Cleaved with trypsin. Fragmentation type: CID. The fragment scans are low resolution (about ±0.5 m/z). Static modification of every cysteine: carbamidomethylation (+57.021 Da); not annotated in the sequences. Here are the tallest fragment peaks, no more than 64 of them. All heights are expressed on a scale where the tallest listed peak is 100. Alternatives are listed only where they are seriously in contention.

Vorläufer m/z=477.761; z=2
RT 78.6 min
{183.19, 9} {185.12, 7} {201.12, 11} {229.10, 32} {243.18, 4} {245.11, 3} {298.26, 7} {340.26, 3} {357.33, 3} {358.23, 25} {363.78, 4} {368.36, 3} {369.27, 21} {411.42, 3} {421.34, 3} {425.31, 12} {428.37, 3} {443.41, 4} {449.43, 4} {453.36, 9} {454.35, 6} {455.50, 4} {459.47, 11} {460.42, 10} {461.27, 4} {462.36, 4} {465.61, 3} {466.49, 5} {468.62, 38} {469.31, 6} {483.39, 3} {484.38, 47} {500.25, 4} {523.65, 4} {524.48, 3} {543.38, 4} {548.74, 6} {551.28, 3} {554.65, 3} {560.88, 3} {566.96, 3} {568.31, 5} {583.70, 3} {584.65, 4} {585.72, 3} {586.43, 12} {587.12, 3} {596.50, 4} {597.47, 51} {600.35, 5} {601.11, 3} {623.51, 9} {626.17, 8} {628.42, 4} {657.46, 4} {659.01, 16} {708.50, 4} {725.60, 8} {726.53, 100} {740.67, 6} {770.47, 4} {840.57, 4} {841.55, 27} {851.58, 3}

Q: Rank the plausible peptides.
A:
1. LDELDALR[Label:13C(6)15N(4)] 0.99

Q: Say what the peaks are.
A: 726.53 is y6; 597.47 is y5; 484.38 is y4; 468.62 is p-H2O++; 229.10 is b2; 841.55 is y7; 358.23 is b3; 369.27 is y3; 586.43 is b5; 201.12 is a2; 453.36 is b4-H2O; 298.26 is y2; 185.12 is y1; 568.31 is b5-H2O; 770.47 is b7; 708.50 is y6-H2O; 657.46 is b6; 340.26 is b3-H2O

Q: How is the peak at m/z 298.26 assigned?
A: The signal at m/z 298.26 corresponds to y2, namely the last 2 residues (LR), charge 1+.

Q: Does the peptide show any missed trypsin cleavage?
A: Missed cleavages: none.

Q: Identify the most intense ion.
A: m/z 726.53 corresponds to y6, i.e. the last 6 residues (ELDALR), charge 1+.